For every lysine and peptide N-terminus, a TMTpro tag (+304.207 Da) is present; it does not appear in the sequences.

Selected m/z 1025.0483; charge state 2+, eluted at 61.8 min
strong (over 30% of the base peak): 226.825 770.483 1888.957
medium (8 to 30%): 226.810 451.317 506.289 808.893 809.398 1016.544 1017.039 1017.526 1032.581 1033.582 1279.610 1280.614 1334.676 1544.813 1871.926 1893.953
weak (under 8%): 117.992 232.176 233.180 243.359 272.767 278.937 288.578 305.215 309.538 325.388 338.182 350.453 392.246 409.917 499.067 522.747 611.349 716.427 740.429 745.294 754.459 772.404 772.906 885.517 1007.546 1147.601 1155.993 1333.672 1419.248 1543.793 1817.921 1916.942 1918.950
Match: SNPLGEDFDYRK, almost certain, 99%
Modifications: only the fixed ones | Chemical formula: C79[13C]14H143N19[15N]4O28 | Error: -0.2 ppm | Matched intensity: 37% | Backbone bonds with an ion: 8 of 11 | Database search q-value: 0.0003 | Residues the ladder does not order: P3-L4, G5-E6, Y10-R11
Assigned peaks:
305.215  intact tag
392.246  b1
451.317  y1
506.289  b2
716.427  b4
770.483  y3
772.404  y10 2+
772.906  y10 2+ M+1
885.517  y4
1016.544  prec-NH3 2+
1017.039  prec-NH3 2+ M+1
1017.526  b7
1032.581  y5
1147.601  y6
1279.610  b9
1280.614  b9 M+1
1333.672  y8
1543.793  y10

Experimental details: Proteins were subjected to digestion with trypsin. Run on Orbitrap Fusion Lumos.